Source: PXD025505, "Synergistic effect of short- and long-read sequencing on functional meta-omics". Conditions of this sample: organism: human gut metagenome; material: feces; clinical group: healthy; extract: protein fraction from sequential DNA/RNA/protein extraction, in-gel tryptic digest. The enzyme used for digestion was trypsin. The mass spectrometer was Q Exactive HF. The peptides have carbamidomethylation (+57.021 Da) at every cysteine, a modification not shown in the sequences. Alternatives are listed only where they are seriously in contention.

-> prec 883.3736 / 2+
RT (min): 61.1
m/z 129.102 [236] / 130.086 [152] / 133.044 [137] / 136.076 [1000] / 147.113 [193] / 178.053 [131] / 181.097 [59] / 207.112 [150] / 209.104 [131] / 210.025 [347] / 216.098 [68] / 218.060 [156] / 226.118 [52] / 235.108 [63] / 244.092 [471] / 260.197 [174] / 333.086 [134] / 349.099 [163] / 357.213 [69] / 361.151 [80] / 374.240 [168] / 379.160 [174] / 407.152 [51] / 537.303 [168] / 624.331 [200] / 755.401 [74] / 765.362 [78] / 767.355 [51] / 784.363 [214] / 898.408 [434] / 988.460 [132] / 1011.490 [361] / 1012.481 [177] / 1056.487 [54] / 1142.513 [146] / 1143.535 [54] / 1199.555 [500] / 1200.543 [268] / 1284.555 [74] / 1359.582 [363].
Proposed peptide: GDAYCGMLNCSYNLK
Match probability: 99%
Precursor error: +3.2 ppm
Explained intensity: 74%
Bonds covered: 11 of 14
Peak labels: 129.102 y(1)-H2O; 130.086 y(1)-NH3; 133.044 C(cam) immonium; 136.076 Y immonium; 147.113 y(1); 207.112 int AY-CO; 216.098 a(3); 218.060 int CG; 235.108 int AY; 244.092 b(3); 260.197 y(2); 349.099 int CGM; 357.213 y(3)-NH3; 374.240 y(3); 379.160 a(4); 407.152 b(4); 537.303 y(4); 624.331 y(5); 784.363 y(6); 898.408 y(7); 1011.490 y(8); 1199.555 y(10); 1359.582 y(11)